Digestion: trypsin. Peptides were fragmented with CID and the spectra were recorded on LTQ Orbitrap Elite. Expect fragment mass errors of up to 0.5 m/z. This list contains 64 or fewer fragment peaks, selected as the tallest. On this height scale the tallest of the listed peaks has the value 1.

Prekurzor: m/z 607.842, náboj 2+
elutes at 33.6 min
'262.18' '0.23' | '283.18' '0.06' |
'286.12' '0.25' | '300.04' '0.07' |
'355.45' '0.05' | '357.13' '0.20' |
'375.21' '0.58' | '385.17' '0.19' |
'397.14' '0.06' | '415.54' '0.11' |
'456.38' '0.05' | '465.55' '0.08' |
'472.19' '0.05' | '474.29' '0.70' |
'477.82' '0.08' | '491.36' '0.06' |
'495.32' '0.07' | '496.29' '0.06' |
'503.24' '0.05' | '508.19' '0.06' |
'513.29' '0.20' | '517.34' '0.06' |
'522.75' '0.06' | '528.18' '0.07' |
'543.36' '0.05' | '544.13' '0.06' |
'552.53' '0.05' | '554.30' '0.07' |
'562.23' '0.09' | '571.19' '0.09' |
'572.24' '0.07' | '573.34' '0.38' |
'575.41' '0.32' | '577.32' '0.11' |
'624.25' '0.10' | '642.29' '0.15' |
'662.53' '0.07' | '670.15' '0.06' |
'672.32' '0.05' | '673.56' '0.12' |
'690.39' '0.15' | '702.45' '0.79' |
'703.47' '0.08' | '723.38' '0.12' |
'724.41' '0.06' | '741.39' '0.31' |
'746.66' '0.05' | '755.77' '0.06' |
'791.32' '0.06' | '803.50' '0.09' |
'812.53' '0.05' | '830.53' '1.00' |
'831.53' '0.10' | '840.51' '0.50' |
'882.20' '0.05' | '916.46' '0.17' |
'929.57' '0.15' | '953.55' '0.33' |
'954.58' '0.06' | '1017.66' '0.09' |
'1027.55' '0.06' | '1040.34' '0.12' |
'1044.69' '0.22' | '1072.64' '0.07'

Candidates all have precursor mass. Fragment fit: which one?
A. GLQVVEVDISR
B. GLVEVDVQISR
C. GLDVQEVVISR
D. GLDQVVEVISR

GLDVQEVVISR, listed as C.

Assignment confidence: 99%
Annotation:
y2: 262.18
b3: 286.12
y3: 375.21
b4: 385.17
y8++: 465.55
y4: 474.29
b5-H2O: 495.32
b5: 513.29
y5: 573.34
b6-H2O: 624.25
b6: 642.29
y6: 702.45
y6 isotope: 703.47
b7-H2O: 723.38
b7: 741.39
y7: 830.53
y7 isotope: 831.53
b8: 840.51
y8: 929.57
b9: 953.55
b9 isotope: 954.58
y9-NH3: 1027.55
y9: 1044.69